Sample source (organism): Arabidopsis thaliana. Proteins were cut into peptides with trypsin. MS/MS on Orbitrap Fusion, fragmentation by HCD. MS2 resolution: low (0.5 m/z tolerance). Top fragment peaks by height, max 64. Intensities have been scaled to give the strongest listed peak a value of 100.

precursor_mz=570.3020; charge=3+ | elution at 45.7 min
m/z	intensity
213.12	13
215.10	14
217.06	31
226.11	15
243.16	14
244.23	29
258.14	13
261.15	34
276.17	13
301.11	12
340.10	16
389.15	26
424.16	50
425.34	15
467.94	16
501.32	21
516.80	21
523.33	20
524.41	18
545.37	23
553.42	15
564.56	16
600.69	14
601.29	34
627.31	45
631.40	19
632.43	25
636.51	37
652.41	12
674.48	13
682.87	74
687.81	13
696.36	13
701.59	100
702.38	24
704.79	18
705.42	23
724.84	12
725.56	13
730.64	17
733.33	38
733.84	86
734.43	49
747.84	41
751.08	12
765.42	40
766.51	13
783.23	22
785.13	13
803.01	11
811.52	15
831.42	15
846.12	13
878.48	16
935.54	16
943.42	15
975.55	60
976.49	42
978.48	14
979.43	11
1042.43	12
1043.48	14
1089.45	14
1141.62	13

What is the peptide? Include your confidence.
SGVGM(+15.99)GTKPLELVYNK
Match probability: 0.99

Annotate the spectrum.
{"226.11": "b3-H2O", "243.16": "y2-H2O", "261.15": "y2", "301.11": "b4", "424.16": "y3", "425.34": "y3 isotope", "523.33": "y4", "564.56": "parent-H2O^3", "631.40": "y11^2", "636.51": "y5", "704.79": "y12^2", "733.84": "y13^2", "734.43": "b8", "765.42": "y6", "766.51": "y6 isotope", "783.23": "y14^2", "811.52": "y15^2", "831.42": "b9", "878.48": "y7", "975.55": "y8", "976.49": "y8 isotope"}

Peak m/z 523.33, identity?
The ion y4 accounts for m/z 523.33: the last 4 residues (VYNK), charge 1+.

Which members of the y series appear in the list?
y2, y3, y4, y5, y6, y7, y8, y11, y12, y13, y14 and y15.

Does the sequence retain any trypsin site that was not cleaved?
It has none.